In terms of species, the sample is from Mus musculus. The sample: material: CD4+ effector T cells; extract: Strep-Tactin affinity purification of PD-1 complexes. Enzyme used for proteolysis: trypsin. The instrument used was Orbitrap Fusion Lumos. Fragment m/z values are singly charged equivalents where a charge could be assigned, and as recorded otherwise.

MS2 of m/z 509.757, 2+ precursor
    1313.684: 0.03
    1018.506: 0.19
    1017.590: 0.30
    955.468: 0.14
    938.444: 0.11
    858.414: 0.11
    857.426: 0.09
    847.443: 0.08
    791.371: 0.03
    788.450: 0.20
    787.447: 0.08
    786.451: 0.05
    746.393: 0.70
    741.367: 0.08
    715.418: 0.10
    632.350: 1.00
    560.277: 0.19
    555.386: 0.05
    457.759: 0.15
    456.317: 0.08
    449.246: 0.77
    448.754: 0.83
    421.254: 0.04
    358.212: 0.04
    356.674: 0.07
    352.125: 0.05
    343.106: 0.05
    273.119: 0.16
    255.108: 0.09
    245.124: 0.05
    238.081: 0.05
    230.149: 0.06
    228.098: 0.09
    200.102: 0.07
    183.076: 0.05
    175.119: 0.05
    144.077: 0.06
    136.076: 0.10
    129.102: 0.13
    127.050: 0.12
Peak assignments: {"175.12": "y1", "421.25": "y3", "632.35": "y5", "746.39": "y6", "847.44": "y7", "273.12": "b2", "255.11": "b2-H2O", "144.08": "a1", "245.12": "a2", "1018.51": "parent"}
Match: [Carbamidomethyl]-NTNPNFVR [0.85] / none of these [0.15]
Modified residues: carbamidomethylation on the N-terminus; Calculated mass: 1017.4992 Da; Share of listed intensity explained: 36%; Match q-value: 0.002; Residues whose order the peaks leave open: P4-N5, F6-V7